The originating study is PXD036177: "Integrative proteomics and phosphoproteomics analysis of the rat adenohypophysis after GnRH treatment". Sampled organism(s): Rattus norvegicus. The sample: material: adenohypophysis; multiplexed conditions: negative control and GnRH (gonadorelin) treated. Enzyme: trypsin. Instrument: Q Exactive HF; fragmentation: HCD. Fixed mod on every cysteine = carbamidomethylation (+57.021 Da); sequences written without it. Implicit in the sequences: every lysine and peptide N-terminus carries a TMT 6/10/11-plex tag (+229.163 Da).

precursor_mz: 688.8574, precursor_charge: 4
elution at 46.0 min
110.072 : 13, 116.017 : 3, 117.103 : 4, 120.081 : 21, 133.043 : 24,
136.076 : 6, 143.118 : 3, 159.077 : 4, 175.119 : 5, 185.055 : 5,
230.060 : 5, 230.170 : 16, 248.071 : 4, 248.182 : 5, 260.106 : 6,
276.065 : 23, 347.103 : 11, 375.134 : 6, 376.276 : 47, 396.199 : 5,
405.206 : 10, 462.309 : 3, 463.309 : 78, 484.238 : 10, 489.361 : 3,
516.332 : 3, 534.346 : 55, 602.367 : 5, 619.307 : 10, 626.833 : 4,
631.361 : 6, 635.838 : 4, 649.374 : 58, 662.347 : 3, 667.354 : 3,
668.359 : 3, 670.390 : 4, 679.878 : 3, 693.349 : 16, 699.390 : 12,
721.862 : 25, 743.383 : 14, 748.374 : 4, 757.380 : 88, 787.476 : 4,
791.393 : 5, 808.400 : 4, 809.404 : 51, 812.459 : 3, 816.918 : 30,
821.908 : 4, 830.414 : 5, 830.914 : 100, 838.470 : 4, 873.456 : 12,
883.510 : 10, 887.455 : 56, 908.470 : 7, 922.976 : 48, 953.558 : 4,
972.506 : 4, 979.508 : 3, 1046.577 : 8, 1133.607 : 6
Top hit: GPVTDLAYSHDGAFLAVCDASK
ID confidence: 99%
Next best: -
Monoisotopic mass: 2751.3944 Da
Mass error: +2.2 ppm
Intensity explained: 84%
Bonds covered: 16 of 21
Protein match: WD repeat-containing protein 1 (Wdr1, Q5RKI0)
Location: 490-511
Protein's organism: Rattus norvegicus
Observed mass: 2751.400 Da
Fragment ions:
110.072 imm(H)
120.081 imm(F)
133.043 imm(C(cam))
136.076 imm(Y)
159.077 internal-AS
230.170 whole tag
248.071 internal-CD-CO
260.106 internal-VC
276.065 internal-CD
347.103 internal-CDA
375.134 internal-VCD
376.276 y1
396.199 y5-H2O²⁺
405.206 y5²⁺
463.309 y2
516.332 y3-H2O
534.346 y3
626.833 b10-H2O²⁺
631.361 y4-H2O
635.838 b10²⁺
649.374 y4
693.349 b11²⁺
699.390 b5
721.862 b12²⁺
748.374 b13-H2O²⁺
757.380 b13²⁺
791.393 y5-H2O
809.404 y5
821.908 b14-H2O²⁺
830.914 b14²⁺
883.510 b7
887.455 b15²⁺
908.470 y6
922.976 b16²⁺
972.506 b17²⁺
979.508 y7
1046.577 b8
1133.607 b9